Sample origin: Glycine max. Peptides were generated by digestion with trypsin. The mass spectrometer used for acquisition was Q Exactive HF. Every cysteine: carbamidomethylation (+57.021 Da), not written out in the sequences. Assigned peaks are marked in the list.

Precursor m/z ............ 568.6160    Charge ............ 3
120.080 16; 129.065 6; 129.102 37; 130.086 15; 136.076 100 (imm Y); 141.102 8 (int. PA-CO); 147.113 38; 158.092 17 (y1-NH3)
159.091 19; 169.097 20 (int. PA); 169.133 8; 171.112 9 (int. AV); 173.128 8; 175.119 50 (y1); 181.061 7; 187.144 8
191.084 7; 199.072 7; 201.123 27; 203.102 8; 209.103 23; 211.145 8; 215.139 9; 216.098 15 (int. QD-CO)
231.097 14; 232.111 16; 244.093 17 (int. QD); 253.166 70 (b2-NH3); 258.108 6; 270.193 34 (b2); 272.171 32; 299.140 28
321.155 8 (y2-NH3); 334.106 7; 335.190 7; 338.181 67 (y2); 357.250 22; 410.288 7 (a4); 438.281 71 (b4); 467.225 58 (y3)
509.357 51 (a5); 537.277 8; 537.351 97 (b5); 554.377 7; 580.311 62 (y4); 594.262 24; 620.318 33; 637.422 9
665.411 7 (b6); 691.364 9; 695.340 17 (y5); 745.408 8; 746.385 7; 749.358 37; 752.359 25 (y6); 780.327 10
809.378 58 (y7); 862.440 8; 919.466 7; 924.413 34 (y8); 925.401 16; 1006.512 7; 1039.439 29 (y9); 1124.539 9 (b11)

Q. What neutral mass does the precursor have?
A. Using (m/z − 1.00728) × 3, the mass is 1702.826 Da.

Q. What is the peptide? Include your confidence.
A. IRPAVQDDGGDIEYR, 99%

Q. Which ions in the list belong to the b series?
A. b2, b4, b5, b6 and b11.

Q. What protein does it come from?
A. Scaffold protein Nfu/NifU N-terminal domain-containing protein (LOC100804713, I1NJ75), residues 190 to 204.